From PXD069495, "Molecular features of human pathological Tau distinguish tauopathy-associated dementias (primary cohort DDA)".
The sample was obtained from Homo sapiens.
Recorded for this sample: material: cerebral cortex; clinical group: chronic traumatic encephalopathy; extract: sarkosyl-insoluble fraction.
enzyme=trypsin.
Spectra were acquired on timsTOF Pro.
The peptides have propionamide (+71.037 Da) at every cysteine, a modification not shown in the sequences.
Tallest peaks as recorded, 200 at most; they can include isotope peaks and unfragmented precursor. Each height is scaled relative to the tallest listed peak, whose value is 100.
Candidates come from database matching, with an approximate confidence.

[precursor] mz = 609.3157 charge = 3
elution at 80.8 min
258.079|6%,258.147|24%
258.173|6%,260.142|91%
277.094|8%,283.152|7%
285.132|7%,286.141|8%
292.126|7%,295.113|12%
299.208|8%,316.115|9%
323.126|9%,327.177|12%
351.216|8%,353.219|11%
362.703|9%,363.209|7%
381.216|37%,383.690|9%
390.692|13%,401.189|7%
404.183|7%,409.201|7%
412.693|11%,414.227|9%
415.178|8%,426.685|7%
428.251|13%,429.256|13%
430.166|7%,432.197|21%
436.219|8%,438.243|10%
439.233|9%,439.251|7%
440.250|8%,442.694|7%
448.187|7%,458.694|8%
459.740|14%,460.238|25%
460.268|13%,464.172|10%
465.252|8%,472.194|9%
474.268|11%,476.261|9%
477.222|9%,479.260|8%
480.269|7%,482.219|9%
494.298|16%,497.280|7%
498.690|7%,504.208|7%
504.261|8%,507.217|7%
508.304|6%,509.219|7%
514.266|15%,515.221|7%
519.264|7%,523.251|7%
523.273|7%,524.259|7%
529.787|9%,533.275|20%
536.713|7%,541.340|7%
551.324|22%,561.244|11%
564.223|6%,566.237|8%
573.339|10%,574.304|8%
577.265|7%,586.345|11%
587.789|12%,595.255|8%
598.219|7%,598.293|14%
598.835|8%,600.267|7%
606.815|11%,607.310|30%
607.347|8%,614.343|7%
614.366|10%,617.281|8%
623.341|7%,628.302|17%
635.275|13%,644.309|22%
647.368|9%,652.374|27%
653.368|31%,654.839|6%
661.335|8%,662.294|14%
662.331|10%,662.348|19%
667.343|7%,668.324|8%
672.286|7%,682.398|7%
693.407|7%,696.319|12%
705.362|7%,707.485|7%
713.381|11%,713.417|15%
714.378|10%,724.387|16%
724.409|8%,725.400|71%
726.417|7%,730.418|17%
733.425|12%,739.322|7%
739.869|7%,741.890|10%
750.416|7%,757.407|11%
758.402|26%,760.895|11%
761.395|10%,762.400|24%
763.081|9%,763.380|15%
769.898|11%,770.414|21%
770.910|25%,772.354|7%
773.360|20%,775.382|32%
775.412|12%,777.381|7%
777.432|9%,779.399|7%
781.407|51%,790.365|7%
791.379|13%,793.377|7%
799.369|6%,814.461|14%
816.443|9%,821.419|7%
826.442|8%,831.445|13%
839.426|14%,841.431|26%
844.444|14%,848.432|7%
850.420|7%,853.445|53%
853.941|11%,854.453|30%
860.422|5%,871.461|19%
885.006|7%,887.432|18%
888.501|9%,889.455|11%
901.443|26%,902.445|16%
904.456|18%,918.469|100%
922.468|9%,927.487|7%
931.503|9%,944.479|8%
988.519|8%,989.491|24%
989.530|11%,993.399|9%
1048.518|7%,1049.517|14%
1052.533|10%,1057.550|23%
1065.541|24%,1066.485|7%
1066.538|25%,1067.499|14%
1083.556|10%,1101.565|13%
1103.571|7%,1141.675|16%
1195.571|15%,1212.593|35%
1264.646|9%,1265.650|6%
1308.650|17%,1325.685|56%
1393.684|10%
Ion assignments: 438.243 y3; 551.324 y4; 652.374 y5; 781.407 y6; 918.469 y7; 459.740 y7(2+); 1065.541 y8; 533.275 y8(2+); 1212.593 y9; 606.815 y9(2+); 1325.685 y10; 769.898 y13(2+); 826.442 y14(2+); 614.343 b6; 523.273 b9(2+); 587.789 b10(2+); 258.147 y2-17; 901.443 y7-17; 1048.518 y8-17; 524.259 y8-18(2+); 1195.571 y9-17; 598.293 y9-17(2+); 1308.650 y10-17; 654.839 y10-17(2+); 760.895 y13-18(2+); 514.266 b9-18(2+); 260.142 a2; 561.244 internal FFHE; 761.395 y13-18(2+) M+1; 902.445 y7-17 M+1; 1066.538 y8 M+1
Call: CIGGVIFFHETLYQK
Certainty: high
Other candidates: none found
Mods: only the fixed ones
Calculated monoisotopic mass: 1824.9233 Da
Explained intensity: 27%
Cleavages seen: 10 of 14
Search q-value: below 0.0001
Precursor neutral mass: 1824.925 Da